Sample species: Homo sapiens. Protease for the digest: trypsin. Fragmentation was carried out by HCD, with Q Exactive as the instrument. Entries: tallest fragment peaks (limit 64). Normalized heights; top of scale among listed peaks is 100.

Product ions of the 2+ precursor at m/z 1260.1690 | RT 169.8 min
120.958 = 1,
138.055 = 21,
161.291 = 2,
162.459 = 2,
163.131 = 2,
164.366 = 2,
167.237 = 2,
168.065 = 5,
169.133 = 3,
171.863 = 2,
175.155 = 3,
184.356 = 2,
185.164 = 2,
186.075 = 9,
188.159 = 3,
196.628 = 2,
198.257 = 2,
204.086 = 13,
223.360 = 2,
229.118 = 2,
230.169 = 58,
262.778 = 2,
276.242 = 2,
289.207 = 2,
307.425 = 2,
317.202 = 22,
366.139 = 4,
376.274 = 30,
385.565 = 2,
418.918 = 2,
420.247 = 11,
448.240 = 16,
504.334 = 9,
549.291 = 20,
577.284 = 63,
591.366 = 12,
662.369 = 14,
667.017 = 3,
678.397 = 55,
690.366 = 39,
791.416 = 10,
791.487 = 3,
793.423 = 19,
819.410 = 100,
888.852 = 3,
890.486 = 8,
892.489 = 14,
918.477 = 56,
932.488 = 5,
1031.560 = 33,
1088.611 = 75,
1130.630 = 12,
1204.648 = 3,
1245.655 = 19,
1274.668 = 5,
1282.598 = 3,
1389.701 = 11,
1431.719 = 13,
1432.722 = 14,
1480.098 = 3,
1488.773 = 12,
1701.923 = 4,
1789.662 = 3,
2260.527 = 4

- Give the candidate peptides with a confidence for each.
  (+229.16)-SMEIEVLVDADPVVDSSQK(+229.16)
Match confidence: 99%
Not ruled out: none

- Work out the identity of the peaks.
  b5 (819.410), y8 (1088.611), b3 (577.284), whole tag (230.169), b6 (918.477), y4 (678.397), b4 (690.366), b7 (1031.560), y1 (376.274), b1 (317.202), a3 (549.291), y5 (793.423), b9 (1245.655), b2 (448.240), y6 (892.489), a4 (662.369), b11 M+1 (1432.722), b11 (1431.719), b8 (1130.630), y12 (1488.773), y3 (591.366), y11 (1389.701), a2 (420.247), a5 (791.416), y2 (504.334), a6 (890.486), y10 (1274.668), EV internal (229.118), a1 (289.207)

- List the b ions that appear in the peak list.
  b1, b2, b3, b4, b5, b6, b7, b8, b9 and b11.